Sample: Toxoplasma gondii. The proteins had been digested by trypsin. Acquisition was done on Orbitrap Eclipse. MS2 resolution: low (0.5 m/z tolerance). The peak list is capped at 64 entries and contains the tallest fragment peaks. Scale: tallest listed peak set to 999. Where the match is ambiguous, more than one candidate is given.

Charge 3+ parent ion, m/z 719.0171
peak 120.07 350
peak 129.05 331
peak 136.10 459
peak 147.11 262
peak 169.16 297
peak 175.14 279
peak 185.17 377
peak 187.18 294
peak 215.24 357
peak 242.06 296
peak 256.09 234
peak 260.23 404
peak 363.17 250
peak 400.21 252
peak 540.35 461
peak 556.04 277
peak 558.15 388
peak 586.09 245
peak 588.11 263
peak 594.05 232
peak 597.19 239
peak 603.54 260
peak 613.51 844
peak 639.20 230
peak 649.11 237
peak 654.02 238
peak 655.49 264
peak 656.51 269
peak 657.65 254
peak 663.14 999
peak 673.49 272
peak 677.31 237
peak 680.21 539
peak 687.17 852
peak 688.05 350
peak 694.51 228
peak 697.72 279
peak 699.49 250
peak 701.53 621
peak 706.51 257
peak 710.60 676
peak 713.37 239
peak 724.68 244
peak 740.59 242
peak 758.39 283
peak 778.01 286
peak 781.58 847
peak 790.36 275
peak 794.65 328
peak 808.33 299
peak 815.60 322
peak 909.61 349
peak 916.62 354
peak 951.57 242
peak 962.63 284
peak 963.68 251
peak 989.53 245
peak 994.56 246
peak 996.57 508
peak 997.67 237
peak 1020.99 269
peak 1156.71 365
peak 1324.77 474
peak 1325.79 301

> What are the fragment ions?
mz,ion
120.07,immonium F
147.11,y1
260.23,b3 or y2
400.21,b5-18
654.02,y12-18^2+
655.49,b8-18
663.14,y12^2+
673.49,b8
694.51,y6
706.51,y13^2+
713.37,parent-18^3+
781.58,y7
790.36,y15^2+
909.61,y8
996.57,y9
997.67,y9 M+1
1156.71,y10
1324.77,y12
1325.79,y12 M+1

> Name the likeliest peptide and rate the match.
1. TSAASASPASPAC(cam)SQSSFSLLK - 0.99

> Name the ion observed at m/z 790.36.
At m/z 790.36 the ion is y15^2+, which denotes the last 15 residues (PASPACSQSSFSLLK), charge 2+.